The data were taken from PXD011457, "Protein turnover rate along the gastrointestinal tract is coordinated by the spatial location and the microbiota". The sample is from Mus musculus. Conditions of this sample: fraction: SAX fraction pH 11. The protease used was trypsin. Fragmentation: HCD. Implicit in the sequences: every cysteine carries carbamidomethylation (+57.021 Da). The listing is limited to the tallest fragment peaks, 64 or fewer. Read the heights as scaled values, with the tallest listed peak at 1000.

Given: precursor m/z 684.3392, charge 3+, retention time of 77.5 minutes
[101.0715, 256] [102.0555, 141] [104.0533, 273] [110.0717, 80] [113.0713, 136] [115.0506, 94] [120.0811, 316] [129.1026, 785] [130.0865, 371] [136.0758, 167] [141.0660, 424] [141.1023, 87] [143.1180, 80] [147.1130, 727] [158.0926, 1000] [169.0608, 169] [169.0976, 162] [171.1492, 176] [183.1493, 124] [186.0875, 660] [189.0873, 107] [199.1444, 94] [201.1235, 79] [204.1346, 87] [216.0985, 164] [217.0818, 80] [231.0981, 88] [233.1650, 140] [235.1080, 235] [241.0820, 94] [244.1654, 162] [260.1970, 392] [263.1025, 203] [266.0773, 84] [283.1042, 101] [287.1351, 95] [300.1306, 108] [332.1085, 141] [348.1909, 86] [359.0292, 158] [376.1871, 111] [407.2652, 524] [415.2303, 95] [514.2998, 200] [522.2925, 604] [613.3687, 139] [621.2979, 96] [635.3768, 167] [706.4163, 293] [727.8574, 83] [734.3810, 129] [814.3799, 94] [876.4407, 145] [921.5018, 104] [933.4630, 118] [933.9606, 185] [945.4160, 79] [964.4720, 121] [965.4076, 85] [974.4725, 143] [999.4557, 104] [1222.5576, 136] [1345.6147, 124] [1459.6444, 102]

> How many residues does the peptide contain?
Peptide length = 19 residues.

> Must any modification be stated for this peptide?
Yes, it is modified: deamidation on N16.

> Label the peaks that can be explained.
- 147.1130: y1
- 260.1970: y2
- 407.2652: y3
- 204.1346: y3^2+
- 522.2925: y4
- 635.3768: y5
- 706.4163: y6
- 921.5018: y8
- 876.4407: y16^2+
- 933.4630: y17^2+
- 186.0875: b2
- 300.1306: b3
- 999.4557: b10
- 129.1026: y1-H2O
- 130.0865: y1-NH3
- 169.0608: b2-NH3
- 283.1042: b3-NH3
- 158.0926: a2
- 216.0985: int(SQ)
- 235.1080: int(N[+0.9840]F-CO)
- 263.1025: int(N[+0.9840]F)
- 287.1351: int(SQA)
- 376.1871: int(LN[+0.9840]F)
- 101.0715: immonium Q
- 102.0555: immonium E
- 104.0533: immonium M
- 120.0811: immonium F
- 933.9606: y17^2+ 13C

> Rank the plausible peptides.
NANAQERSGAMSQALN[+0.9840]FIK
Reliability: near certain, 99%